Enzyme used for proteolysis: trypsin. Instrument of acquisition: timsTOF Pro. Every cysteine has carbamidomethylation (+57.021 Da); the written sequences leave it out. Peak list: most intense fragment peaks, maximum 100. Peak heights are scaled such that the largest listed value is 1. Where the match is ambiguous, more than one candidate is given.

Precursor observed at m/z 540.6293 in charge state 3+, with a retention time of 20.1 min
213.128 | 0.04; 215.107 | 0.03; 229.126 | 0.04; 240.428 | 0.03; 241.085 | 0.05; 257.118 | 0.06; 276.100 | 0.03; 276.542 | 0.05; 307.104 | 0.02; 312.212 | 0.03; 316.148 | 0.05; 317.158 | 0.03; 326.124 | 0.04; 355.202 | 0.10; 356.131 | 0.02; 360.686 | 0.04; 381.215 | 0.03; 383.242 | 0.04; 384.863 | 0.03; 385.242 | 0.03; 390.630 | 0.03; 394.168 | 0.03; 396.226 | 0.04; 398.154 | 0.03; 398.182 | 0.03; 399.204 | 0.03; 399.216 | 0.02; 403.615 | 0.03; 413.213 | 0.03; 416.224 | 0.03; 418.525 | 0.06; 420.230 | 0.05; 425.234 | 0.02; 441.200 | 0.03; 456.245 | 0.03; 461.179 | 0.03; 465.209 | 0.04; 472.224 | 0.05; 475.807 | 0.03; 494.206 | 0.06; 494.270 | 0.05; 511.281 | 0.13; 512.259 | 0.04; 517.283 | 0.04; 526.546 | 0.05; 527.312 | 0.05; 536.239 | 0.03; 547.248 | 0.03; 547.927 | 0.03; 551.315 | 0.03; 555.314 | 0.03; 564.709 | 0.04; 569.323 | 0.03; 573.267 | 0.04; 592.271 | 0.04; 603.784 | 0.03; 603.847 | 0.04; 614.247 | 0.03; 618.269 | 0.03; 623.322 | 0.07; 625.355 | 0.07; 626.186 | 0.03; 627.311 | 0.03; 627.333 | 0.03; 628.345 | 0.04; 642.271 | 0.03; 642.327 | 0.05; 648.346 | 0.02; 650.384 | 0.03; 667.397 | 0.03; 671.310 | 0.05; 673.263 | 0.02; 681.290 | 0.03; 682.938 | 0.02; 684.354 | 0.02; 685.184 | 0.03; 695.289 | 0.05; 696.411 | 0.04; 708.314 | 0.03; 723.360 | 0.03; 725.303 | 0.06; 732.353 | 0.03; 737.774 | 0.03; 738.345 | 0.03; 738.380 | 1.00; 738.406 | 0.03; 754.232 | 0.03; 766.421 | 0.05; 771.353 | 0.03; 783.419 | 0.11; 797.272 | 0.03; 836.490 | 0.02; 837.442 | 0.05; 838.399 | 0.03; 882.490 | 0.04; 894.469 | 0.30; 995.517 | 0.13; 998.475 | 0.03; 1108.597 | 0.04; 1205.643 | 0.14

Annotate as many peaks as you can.
y3 (383.242) | y6 (738.380) | y7 (837.442) | y8 (894.469) | y9 (995.517) | y11 (1205.643) | b6 (625.355) | b8 (783.419) | b9 (882.490) | b11 (1108.597) | y5-H2O (623.322) | y6-H2O²⁺ (360.686) | b5-H2O (494.270) | int(DIS) (316.148) | int(PEEHV) (592.271)

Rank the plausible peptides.
- VDISPITGVPEEHVK - 99%

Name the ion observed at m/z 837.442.
Peak at m/z 837.442, assigned y7: the last 7 residues (VPEEHVK), charge 1+.

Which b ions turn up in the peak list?
b6, b8, b9 and b11.

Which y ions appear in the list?
y3, y6, y7, y8, y9 and y11.

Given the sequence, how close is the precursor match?
The deviation from the calculated m/z of 540.6262 is +5.8 ppm.